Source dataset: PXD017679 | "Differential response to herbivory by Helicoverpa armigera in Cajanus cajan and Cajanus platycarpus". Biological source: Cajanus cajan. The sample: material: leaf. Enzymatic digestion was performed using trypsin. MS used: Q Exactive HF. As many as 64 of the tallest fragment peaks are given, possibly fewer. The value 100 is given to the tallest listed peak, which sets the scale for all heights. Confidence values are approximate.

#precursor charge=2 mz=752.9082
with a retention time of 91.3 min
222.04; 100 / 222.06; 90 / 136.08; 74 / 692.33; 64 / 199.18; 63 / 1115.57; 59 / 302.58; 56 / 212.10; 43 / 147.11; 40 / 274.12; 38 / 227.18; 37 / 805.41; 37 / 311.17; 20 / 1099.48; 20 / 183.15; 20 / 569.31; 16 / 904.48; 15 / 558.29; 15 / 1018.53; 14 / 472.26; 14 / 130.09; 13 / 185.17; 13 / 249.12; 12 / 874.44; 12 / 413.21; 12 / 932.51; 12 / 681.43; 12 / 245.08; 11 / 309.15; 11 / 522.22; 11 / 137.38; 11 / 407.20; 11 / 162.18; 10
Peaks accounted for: 147.11 (y1 +K) | 407.20 (y3 +EM) | 522.22 (y4 +D) | 692.33 (y6 +GI) | 805.41 (y7 +I) | 904.48 (y8 +V) | 1018.53 (y9 +N) | 1115.57 (y10 +P) | 558.29 (y10²⁺) | 227.18 (b2 +LL) | 130.09 (y1-NH3) | 199.18 (a2) | 212.10 (int(PN)) | 245.08 (int(DE)) | 311.17 (int(PNV)) | 136.08 (Y immonium)
Possible peptides:
  LLYPNVIGIDEMK (prob. 99%)
Calculated mass: 1503.8007 Da | From protein: DENN domain-containing protein 5B (KK1_016084, A0A151T3H6) | Stretches of unproven order: G8-I9, E11-M12